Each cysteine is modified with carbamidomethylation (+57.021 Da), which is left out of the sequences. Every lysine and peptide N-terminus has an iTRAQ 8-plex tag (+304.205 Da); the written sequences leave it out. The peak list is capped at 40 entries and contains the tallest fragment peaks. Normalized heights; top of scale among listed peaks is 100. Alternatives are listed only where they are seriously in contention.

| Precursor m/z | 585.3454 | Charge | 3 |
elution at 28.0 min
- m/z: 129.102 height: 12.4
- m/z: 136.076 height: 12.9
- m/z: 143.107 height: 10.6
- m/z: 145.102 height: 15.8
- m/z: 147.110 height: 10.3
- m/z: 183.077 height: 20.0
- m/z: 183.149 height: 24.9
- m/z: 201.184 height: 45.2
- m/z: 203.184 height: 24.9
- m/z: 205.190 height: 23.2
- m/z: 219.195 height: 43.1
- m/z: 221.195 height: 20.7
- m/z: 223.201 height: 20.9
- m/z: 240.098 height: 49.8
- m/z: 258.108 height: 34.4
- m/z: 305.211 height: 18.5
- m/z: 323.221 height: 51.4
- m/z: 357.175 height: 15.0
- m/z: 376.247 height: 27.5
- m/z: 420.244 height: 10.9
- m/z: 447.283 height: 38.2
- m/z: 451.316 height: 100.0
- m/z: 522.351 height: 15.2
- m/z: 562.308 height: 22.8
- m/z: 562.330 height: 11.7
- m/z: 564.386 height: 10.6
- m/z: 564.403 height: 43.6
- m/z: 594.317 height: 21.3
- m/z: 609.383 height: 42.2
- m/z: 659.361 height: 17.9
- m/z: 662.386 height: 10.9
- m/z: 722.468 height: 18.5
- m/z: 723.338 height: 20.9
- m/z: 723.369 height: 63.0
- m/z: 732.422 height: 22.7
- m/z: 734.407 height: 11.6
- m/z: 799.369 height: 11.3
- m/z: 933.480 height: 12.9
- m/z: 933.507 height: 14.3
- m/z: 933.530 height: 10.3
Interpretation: AAM(+15.99)EPIVISAK (0.99)
Formula: C64[13C]14H136N18[15N]2O22S | Theoretical neutral mass: 1753.0269 Da | Share of listed intensity explained: 37% | Cleavages seen: 9 of 10 | Observed mass: 1753.014 Da | Order not shown by the fragments: P5-I6
Fragment assignments: 305.211 [cleaved tag], 376.247 [b1], 447.283 [b2], 451.316 [y1], 522.351 [y2], 594.317 [b3], 609.383 [y3], 659.361 [b4-CH4SO], 722.468 [y4], 723.369 [b4], 933.507 [b6]

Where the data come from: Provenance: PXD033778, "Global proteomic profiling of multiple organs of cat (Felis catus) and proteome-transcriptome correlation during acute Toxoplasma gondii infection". The sample originates from Felis catus. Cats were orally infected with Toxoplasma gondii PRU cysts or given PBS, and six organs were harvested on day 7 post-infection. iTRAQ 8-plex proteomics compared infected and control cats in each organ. Enzyme: trypsin. Spectrometer: TripleTOF 5600.